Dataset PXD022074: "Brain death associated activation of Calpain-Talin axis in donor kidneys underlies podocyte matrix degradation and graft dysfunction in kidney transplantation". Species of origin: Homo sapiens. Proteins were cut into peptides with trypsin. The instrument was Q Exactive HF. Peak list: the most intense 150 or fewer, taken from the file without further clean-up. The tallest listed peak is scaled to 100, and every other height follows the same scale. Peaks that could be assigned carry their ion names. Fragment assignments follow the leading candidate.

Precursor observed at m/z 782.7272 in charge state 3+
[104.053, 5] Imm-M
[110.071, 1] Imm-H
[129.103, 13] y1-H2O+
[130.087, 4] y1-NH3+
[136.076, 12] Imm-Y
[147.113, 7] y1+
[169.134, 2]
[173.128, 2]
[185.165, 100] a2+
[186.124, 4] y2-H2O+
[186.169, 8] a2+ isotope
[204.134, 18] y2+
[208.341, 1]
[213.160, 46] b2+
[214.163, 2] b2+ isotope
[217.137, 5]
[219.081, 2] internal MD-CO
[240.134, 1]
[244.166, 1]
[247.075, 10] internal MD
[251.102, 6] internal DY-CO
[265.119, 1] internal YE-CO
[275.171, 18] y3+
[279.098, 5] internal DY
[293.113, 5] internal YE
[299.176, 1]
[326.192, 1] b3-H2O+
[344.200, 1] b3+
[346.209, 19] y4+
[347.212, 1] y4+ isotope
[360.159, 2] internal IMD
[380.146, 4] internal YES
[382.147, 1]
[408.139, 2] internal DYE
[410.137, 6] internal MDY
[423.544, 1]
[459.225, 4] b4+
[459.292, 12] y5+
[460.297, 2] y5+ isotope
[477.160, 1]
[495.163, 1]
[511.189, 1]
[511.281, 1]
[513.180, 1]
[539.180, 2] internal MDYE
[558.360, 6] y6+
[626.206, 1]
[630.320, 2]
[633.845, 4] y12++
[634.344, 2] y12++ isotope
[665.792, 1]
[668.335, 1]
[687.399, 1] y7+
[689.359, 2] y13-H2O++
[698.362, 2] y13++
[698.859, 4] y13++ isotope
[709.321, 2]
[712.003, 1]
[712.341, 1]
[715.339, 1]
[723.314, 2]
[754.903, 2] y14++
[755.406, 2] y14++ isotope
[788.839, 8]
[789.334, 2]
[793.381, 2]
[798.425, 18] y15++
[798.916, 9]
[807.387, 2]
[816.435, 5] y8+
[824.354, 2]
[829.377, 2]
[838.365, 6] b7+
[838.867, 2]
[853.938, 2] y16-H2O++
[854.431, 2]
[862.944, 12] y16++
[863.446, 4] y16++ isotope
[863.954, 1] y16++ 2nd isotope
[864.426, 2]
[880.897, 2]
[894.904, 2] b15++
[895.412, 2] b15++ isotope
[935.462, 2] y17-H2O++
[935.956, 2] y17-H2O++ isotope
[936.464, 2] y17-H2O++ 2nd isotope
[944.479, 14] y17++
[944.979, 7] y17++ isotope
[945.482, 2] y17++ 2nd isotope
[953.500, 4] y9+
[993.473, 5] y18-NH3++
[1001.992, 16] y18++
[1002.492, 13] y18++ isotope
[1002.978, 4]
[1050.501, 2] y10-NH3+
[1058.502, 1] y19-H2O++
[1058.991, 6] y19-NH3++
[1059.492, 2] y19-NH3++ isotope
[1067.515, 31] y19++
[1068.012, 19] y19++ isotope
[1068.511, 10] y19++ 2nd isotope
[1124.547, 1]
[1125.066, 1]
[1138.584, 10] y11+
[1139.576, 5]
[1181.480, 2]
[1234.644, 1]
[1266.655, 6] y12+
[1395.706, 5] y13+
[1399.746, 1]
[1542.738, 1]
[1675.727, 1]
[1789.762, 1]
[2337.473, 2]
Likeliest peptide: VIMDYESLEKANHEEVLAAGK, 0.99
Modified residues: none
Elemental formula: C102H164N26O35S
Calculated mass: 2345.1573 Da
Explained intensity: 86%
Cleavages seen: 18 of 20
Protein match: Purine nucleoside phosphorylase (PNP, P00491)
Species: Homo sapiens
Order taken from the database: V1-I2, A11-N12